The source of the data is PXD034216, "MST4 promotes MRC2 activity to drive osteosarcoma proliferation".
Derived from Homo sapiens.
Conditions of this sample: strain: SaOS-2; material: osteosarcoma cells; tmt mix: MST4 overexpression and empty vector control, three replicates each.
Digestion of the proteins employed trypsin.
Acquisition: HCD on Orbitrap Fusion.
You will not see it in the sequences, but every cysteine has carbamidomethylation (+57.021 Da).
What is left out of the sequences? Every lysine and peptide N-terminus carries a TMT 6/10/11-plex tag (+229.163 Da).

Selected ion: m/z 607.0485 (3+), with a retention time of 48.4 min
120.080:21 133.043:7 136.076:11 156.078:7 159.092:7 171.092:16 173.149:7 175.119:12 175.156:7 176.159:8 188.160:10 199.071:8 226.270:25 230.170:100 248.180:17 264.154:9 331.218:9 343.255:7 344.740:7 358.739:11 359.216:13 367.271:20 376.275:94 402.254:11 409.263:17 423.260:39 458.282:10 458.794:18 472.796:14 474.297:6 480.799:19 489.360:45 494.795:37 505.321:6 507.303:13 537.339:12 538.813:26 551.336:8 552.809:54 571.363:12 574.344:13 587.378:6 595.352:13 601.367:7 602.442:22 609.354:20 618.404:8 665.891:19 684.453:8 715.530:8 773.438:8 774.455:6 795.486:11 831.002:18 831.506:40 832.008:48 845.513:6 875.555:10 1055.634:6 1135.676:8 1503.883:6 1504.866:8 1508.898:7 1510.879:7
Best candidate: KEEVCLLLK, firm
Explained intensity: 42%
From protein: Protein SLX4IP (SLX4IP, Q5VYV7)
Taxon: Homo sapiens
Precursor neutral mass: 1818.124 Da
Residues the ladder does not order: K1-E2
Peak identities: y1 at 376.28, y2 at 489.36, y3 at 602.44, y4 at 715.53, y5 at 875.56, b2 2+ at 358.74, b3 at 845.51, b3 2+ at 423.26, b4 2+ at 472.80, b5 2+ at 552.81, b6 2+ at 609.35, b7 2+ at 665.89, precursor-NH3 3+ at 601.37, imm(C(cam)) at 133.04, tag ion at 230.17